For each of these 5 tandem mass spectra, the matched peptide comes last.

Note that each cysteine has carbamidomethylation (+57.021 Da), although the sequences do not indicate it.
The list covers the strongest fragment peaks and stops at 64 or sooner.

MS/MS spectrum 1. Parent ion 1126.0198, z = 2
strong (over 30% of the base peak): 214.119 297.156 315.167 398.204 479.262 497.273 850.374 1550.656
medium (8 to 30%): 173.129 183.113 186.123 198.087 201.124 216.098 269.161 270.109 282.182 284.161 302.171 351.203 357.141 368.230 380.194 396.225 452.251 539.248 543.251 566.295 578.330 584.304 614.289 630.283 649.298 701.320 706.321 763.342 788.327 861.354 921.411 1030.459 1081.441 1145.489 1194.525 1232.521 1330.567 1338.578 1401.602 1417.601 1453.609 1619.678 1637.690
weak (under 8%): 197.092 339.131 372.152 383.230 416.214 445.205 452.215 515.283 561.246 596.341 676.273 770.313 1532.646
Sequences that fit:
1) VNTVTVSPDGSLCASGGKDGQAM | 0.99
Mass error: -0.3 ppm | Residues the ladder does not order: V1-N2, V4-T5, G10-S11, K18-M23
Matched peaks: TV-CO internal 173.129, TV-H2O internal 183.113, a2 186.123, b2-NH3 197.092, NT-H2O internal 198.087, TV internal 201.124, b2 214.119, NT internal 216.098, PDG internal 270.109, VSP internal 284.161, b3-H2O 297.156, TVT internal 302.171, b3 315.167, SPDG internal 357.141, DGQA internal 372.152, b4-H2O 396.225, NTVT internal 416.214, b5-H2O 497.273, b5 515.283, b6-H2O 596.341, y6 649.298, y7 706.321, y8 763.342, y9 850.374, y10 921.411, y11 1081.441, y12 1194.525, y14 1338.578, y15 1453.609, y16-H2O 1532.646, y16 1550.656, y17-H2O 1619.678, y17 1637.690

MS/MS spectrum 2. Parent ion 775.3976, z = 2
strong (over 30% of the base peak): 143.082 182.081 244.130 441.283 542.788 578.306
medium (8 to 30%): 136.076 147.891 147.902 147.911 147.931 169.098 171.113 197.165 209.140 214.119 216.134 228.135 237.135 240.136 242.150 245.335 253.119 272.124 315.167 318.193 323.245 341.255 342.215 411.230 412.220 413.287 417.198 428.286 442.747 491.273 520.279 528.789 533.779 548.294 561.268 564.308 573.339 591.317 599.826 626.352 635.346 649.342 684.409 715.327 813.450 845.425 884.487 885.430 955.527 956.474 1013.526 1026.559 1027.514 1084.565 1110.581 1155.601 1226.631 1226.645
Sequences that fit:
1) KAAAVDKEAEAAAAAY | 0.99
Mass error: +1.5 ppm | Residues the ladder does not order: K1-A4, D6-K7
Matched peaks: immonium Y 136.076, y1 182.081, AAA internal 214.119, AAV internal 242.150, y2 253.119, AEA internal 272.124, b4 342.215, a5 413.287, b5 441.283, b9 2+ 442.747, b11-H2O 2+ 533.779, b11 2+ 542.788, b12 2+ 578.306, b14 2+ 649.342, b7 684.409, b8 813.450, b9 884.487, b10 1013.526, b11 1084.565, b12 1155.601, b13 1226.631

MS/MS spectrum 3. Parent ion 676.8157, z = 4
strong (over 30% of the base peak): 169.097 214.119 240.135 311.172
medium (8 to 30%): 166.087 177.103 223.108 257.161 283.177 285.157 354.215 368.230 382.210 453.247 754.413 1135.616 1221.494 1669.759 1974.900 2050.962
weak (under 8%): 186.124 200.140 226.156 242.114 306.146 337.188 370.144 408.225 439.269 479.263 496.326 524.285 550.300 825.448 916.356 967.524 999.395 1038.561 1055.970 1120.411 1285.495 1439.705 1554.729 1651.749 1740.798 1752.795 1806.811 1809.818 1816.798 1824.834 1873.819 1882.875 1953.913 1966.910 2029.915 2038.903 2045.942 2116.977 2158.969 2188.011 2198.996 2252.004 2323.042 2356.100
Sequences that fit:
1) AAAAPAAAAPAAKKEEPKEESDDDM[+15.9949]GF | 0.90
Mass error: +0.1 ppm | Residues the ladder does not order: P10-E16, P17-D24
Matched peaks: y1 166.087, a3 186.124, b3 214.119, y2 223.108, AAP internal 240.135, a4 257.161, b4 285.157, y3-CH4SO 306.146, AAAP internal 311.172, a5 354.215, PAAK internal 368.230, y3 370.144, b5 382.210, b6 453.247, PAAAAP internal 479.263, PAAKK internal 496.326, b7 524.285, y11-CH4SO 1221.494, y11 1285.495, y16-CH4SO 1806.811, y18-CH4SO 1974.900, y18 2038.903, y19-CH4SO 2045.942, y20-CH4SO 2116.977, y21-CH4SO 2188.011, y21 2252.004, y22 2323.042, y23-CH4SO 2356.100

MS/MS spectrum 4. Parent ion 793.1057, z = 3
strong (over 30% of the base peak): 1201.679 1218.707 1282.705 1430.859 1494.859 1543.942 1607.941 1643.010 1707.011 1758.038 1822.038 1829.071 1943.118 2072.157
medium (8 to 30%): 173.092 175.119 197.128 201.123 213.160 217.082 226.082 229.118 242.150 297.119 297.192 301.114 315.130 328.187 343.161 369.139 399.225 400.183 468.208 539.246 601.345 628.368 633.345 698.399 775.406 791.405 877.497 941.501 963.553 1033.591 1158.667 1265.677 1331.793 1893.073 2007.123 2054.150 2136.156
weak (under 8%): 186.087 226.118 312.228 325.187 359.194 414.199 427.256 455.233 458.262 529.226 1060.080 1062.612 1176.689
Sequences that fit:
1) AAVENADVIVIPAGVPRKPGM[+15.9949]TR | 0.90
Mass error: +0.2 ppm | Residues the ladder does not order: A1-V3, P12-T22
Matched peaks: y1 175.119, PAG internal 226.118, b3 242.150, ENA-H2O internal 297.119, NAD internal 301.114, VIV internal 312.228, ENA internal 315.130, PAGV internal 325.187, DVI internal 328.187, VEN internal 343.161, ADVI internal 399.225, NADV internal 400.183, AVEN internal 414.199, DVIV internal 427.256, b5-NH3 468.208, b6-NH3 539.246, y12-NH3 2+ 633.345, y13 2+ 698.399, y8-NH3 941.501, y20-NH3 2+ 1060.080, y12-CH4SO 1218.707, y12-NH3 1265.677, y12 1282.705, y13-CH4SO 1331.793, y14-CH4SO 1430.859, y14 1494.859, y15-CH4SO 1543.942, y15 1607.941, y16-CH4SO 1643.010, y16 1707.011, y17-CH4SO 1758.038, y17 1822.038, y18-CH4SO 1829.071, y18 1893.073, y19-CH4SO 1943.118, y19 2007.123, y20-CH4SO 2072.157, y20 2136.156

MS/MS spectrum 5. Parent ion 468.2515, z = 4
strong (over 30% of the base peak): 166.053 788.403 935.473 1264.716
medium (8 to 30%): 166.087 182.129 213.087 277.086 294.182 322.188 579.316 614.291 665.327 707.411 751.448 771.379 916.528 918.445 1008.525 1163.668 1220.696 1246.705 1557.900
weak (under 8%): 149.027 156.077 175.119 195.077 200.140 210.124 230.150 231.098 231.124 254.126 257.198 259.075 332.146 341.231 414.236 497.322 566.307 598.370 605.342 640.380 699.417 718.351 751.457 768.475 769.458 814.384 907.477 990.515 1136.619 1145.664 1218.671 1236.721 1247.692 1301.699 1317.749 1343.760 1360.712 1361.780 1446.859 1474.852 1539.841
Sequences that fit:
1) KKHGDKRVVDTPITEM[+15.9949] | 0.90
Mass error: -0.5 ppm | Residues the ladder does not order: H3-D5, K6-D10, T14-E15
Matched peaks: y1 166.053, y2-CH4SO 231.098, b2 257.198, y2-H2O 277.086, y3-CH4SO 332.146, b5 566.307, b10-H2O 1145.664, b10 1163.668, a11 1236.721, b11-H2O 1246.705, b11-NH3 1247.692, b11 1264.716, b12-H2O 1343.760, b12 1361.780, a13 1446.859, b13 1474.852, b14-H2O 1557.900

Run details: Origin (species): Caenorhabditis elegans. The peptides come from proteins digested with chymotrypsin.